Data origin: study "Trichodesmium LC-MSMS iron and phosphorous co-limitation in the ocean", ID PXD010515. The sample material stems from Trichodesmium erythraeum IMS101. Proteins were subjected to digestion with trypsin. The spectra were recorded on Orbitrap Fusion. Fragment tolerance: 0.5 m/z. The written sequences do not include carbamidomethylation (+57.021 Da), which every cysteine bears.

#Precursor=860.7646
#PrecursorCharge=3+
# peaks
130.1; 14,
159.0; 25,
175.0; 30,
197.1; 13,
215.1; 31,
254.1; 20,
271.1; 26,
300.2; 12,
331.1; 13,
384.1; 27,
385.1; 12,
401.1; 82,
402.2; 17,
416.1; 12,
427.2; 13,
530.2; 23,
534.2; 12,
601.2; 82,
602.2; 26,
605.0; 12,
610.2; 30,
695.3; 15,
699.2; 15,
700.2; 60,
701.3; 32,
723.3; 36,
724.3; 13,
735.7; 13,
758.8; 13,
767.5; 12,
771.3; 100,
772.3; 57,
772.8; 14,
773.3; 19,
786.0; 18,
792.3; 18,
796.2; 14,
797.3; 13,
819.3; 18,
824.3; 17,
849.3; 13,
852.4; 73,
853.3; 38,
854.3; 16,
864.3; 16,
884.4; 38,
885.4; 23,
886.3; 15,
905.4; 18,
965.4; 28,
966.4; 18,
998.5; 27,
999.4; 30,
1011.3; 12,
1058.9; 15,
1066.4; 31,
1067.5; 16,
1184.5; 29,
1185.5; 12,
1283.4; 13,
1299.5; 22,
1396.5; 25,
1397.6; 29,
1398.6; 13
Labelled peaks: 175.0 -> y1 +R; 401.1 -> y3 +PE; 530.2 -> y4 +E; 601.2 -> y5 +A; 700.2 -> y6 +V; 771.3 -> y7 +A; 884.4 -> y8 +L; 998.5 -> y9 +N; 1184.5 -> y10 +W; 1299.5 -> y11 +D; 271.1 -> b2 +NR; 610.2 -> b6; 723.3 -> b7 +L; 852.4 -> b8 +E; 427.2 -> b8^2; 965.4 -> b9 +L; 1066.4 -> b10 +T; 534.2 -> b10^2; 1396.5 -> b13 +SQD; 699.2 -> b13^2; 792.3 -> b14^2 +W; 849.3 -> b15^2 +N; 905.4 -> b16^2 +L; 384.1 -> y3-NH3; 254.1 -> b2-NH3; 695.3 -> a7; 824.3 -> a8; 159.0 -> Imm-W; 402.2 -> y3 isotope; 602.2 -> y5 isotope; 701.3 -> y6 isotope; 724.3 -> b7 isotope; 772.3 -> y7 isotope; 853.3 -> b8 isotope; 885.4 -> y8 isotope; 966.4 -> b9 isotope; 1067.5 -> b10 isotope; 1185.5 -> y10 isotope
ID: NRPGNALELTSQDWNLAVAEPER (prob. 0.99)
Mods: none
Chemical formula: C110H174N34O38
Intensity explained: 74%
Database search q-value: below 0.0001
Protein's organism: Trichodesmium erythraeum
Measured neutral mass: 2579.272 Da
Order taken from the database: N1-R2, P3-A6, S11-Q12, P21-E22